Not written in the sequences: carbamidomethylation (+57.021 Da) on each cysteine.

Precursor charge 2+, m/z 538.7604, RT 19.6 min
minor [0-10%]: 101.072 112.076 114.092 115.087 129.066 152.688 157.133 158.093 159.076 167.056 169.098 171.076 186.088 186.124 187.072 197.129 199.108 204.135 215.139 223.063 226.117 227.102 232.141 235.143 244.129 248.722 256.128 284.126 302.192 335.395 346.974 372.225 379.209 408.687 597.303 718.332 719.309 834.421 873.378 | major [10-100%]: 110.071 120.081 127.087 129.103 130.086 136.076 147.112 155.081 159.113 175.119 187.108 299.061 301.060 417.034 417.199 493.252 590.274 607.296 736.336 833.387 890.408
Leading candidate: SVGPENNFGR (99%)
Mods: none
Intensity explained: 62%
Measured neutral mass: 1075.506 Da
Specificity: one end was not made by the enzyme
Residues whose order the peaks leave open: S1-V2
Peak identities:
a2 159.11
y8 890.41
y1 175.12
y5 607.30
int GP-CO 127.09
y6 736.34
int GP 155.08
b2 187.11
y4 493.25
y7 833.39
y7^2+ 417.20
immonium F 120.08
y5-NH3 590.27
int PE-CO 199.11
y2 232.14
y3 379.21
y1-NH3 158.09
b3-H2O 226.12
int PE 227.10
y6-H2O 718.33
y6-NH3 719.31
b2-H2O 169.10
b3 244.13
y8-NH3 873.38
int GPE 284.13
y7-NH3^2+ 408.69

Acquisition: Organism of origin: Phaeodactylum tricornutum. Conditions of this sample: strain: Pt1 CCMP2561; material: cells; time: 7 days. Enzyme used for proteolysis: trypsin. The spectra come from Q Exactive HF, and fragmentation was by HCD.